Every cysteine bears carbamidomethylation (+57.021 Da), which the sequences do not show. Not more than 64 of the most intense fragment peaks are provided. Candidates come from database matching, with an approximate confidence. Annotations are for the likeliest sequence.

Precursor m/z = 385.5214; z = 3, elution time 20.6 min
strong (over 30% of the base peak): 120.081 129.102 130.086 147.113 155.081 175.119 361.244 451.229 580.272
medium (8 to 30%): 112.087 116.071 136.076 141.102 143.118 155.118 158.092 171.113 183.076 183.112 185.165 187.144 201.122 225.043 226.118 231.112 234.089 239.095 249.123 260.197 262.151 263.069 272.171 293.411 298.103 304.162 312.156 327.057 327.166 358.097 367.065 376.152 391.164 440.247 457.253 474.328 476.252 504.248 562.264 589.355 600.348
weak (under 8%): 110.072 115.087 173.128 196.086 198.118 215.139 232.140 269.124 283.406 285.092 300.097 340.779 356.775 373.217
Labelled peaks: 175.119 -> y1 +R, 304.162 -> y2 +E, 451.229 -> y3 +F, 226.118 -> y3(2+), 580.272 -> y4 +E, 391.164 -> b3 +KDM[Oxidation], 196.086 -> b3(2+), 504.248 -> b4 +L, 158.092 -> y1-NH3, 562.264 -> y4-H2O, 327.166 -> b3-CH4SO, 440.247 -> b4-CH4SO, 476.252 -> a4, 376.152 -> DM[Oxidation]L internal, 112.087 -> R-NH3 immonium, 120.081 -> F immonium
Best match: KDM[Oxidation]LAEFER
Certainty: confident
PTMs: oxidation on M3; Calculated mass: 1153.5438 Da; Mass error: -1.2 ppm; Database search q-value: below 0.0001; Precursor neutral mass: 1153.542 Da

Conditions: Peptides were produced with trypsin as the protease. Instrument and fragmentation method: Q Exactive, HCD.